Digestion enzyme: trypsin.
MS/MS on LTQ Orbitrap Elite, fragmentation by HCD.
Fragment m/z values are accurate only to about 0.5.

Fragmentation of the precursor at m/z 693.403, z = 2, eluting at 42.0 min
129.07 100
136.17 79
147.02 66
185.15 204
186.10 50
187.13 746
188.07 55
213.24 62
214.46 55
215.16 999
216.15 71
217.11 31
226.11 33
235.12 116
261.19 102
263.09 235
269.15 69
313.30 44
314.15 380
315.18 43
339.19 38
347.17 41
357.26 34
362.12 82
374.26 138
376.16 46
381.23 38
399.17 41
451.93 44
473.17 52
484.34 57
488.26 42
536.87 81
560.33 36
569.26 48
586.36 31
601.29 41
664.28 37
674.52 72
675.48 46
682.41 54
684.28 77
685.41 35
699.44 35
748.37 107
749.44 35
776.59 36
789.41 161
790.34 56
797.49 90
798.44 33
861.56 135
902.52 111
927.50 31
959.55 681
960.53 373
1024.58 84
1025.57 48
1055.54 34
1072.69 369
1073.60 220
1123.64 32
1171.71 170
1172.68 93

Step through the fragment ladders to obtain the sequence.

The 2+ precursor ion, m/z 693.403, has neutral mass 1384.791 Da.

y ions, from the C-terminus, starting at water plus a proton (19.018):
y1 147.02: +128.00 = K/Q
y2 261.19: +114.17 = N
y3 374.26: +113.07 = L/I
y 560.33: +186.07 = a gap consistent with W, or A + D, or E + G, or S + V
y 674.52: +114.19 = N
y 789.41: +114.89 = D
y 902.52: +113.11 = L/I
y 959.55: +57.03 = G
y 1072.69: +113.14 = L/I
y 1171.71: +99.02 = V
Subtracting the last y ion from MH+: 214.09 = a gap consistent with D + V, or L/I + T

The b ions, taken from the N-terminus, build up from a proton (1.007):
b2 215.16: +214.15 = a gap consistent with D + V, or L/I + T
b3 314.15: +98.99 = V
b5 484.34: +170.19 = a gap consistent with A + V, or G + L/I

Putting the steps together: {214.15}VLGLDN{186.07}LN(K/Q). This is not a full sequence. Leu and Ile weigh the same, so both are written L.

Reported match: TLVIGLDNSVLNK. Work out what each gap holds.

214.15 = TL (calculated 214.132)
186.07 = SV (calculated 186.100)
Whole peptide: calculated 1384.793 Da, measured 1384.791.

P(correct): 99%
What each peak is: 129.07 (y1-H2O+), 147.02 (y1+), 187.13 (a2+), 215.16 (b2+), 261.19 (y2+), 314.15 (b3+), 357.26 (y3-NH3+), 374.26 (y3+), 451.93 (y8++), 484.34 (b5+), 536.87 (y10++), 560.33 (y5+), 586.36 (y11++), 674.52 (y6+), 789.41 (y7+), 790.34 (y7+ isotope), 902.52 (y8+), 959.55 (y9+), 960.53 (y9+ isotope), 1055.54 (y10-NH3+), 1072.69 (y10+), 1073.60 (y10+ isotope), 1171.71 (y11+), 1172.68 (y11+ isotope)